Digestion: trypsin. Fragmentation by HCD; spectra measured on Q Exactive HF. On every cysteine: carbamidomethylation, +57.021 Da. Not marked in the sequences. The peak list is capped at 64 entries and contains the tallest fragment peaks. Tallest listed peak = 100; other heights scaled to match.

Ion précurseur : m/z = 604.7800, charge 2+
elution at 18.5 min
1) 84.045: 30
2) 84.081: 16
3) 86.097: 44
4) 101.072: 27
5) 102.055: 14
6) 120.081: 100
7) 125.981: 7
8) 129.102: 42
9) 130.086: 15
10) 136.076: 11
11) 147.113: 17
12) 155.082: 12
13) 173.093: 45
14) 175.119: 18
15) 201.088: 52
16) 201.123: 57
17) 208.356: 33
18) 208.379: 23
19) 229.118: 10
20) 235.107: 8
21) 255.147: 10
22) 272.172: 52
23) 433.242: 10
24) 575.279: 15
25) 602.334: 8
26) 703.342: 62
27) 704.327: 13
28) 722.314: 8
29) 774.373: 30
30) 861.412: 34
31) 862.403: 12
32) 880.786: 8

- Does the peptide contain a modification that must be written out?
  None.

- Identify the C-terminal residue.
  Arginine, symbol R.

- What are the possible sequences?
  1. AEFSAGASSEPR, near certain

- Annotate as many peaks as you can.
  175.119 [y1], 272.172 [y2], 575.279 [y5], 703.342 [y7], 774.373 [y8], 861.412 [y9], 201.088 [b2], 255.147 [y2-17], 173.093 [a2], 235.107 [int FS], 84.045 [Imm-E-18], 102.055 [Imm-E], 120.081 [Imm-F]

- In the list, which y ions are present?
  y1, y2, y5, y7, y8 and y9.

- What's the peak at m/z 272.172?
  The peak at m/z 272.172 is the ion y2, which here means the last 2 residues (PR), charge 1+.

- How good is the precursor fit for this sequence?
  Against the calculated m/z of 604.7807, the error is -1.2 ppm.

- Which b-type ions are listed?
  b2.